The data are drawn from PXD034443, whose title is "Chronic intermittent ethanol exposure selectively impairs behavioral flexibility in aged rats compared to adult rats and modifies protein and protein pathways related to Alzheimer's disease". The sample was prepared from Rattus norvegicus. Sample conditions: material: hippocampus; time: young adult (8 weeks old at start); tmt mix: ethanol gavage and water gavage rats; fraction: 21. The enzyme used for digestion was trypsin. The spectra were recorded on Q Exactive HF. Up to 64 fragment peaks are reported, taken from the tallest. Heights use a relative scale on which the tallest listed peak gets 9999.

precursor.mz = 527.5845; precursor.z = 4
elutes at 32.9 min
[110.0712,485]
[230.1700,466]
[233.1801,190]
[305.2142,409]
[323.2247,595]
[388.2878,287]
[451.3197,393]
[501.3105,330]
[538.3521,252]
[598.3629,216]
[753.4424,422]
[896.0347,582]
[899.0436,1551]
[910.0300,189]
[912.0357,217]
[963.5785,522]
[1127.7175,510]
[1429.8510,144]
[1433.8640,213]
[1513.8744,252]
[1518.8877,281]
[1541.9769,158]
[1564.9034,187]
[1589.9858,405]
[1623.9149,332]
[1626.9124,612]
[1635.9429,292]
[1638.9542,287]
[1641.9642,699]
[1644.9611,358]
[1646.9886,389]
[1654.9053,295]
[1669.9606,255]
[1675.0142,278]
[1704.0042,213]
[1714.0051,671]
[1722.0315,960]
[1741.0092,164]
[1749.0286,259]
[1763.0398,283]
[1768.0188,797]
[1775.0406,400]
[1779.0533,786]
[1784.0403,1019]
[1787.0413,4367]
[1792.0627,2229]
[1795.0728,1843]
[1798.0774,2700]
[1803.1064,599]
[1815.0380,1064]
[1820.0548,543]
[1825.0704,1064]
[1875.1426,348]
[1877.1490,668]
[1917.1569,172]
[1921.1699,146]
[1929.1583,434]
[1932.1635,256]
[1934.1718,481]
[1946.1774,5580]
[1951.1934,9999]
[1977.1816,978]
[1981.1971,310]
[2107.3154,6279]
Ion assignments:
451.32 → y1
538.35 → y2
753.44 → y5
963.58 → y7
1589.99 → y10
501.31 → b2-17
598.36 → b3-17
1127.72 → b5-17
2107.32 → prec
305.21 → whole tag
Proposed sequence: [+304.2071]-GRPPK[+304.2071]PLGGTSK[+304.2071]
Posterior probability: 90%
Modifications: a TMTpro tag on the N-terminus, a TMTpro tag on K5 and a TMTpro tag on K12
Chemical formula: C76[13C]21H166N20[15N]6O24
Calculated mass: 2106.3095 Da
Mass error: -0.3 ppm
Protein match: Sister chromatid cohesion protein PDS5 homolog B (Pds5b, Q6TRW4)
Position in protein: 1291-1302
Measured neutral mass: 2106.309 Da
Residues whose order the peaks leave open: G1-R2, P3-K5, P6-L7, G8-T10